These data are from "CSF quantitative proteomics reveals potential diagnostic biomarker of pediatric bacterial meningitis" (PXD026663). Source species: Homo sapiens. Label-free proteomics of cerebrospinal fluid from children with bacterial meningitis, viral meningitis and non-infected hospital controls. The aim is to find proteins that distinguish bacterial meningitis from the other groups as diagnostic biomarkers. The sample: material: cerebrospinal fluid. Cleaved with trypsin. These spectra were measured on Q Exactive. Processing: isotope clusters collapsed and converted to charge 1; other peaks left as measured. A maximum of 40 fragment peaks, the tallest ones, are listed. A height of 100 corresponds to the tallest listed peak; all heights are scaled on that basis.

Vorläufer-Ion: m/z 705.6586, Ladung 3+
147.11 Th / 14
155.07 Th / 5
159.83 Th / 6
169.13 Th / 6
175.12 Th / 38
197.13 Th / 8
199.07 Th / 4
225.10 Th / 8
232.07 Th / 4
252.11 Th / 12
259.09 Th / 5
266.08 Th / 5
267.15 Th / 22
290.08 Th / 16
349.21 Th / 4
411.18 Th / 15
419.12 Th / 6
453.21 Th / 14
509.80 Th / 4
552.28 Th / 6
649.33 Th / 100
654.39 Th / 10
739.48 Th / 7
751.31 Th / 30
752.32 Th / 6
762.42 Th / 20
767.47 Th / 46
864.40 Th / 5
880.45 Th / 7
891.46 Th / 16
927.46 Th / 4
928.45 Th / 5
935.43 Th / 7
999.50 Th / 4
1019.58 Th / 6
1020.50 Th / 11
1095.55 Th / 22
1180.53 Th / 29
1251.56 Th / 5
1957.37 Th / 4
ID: HSWPENLAC(cam)EELPVYDR
Estimated probability: 99%
Close rivals: -
Modifications: carbamidomethylation on C9
Molecular formula: C93H135N25O30S
Theoretical neutral mass: 2113.9527 Da
Precursor mass error: +0.6 ppm
Protein match: Secreted frizzled-related protein 3 (FRZB, Q92765)
Species: Homo sapiens
Precursor neutral mass: 2113.954 Da
Stretches of unproven order: H1-S2, P4-N6, Y15-D16
Marked peaks:
169.13 → internal-PV-CO
175.12 → y1
197.13 → internal-PV
225.10 → b2
232.07 → internal-AC(cam)
259.09 → internal-EE
290.08 → internal-C(cam)E
411.18 → b3
419.12 → internal-C(cam)EE
453.21 → y3
552.28 → y4
649.33 → y5
751.31 → b6
762.42 → y6
864.40 → b7
891.46 → y7
935.43 → b8
1020.50 → y8
1180.53 → y9
1251.56 → y10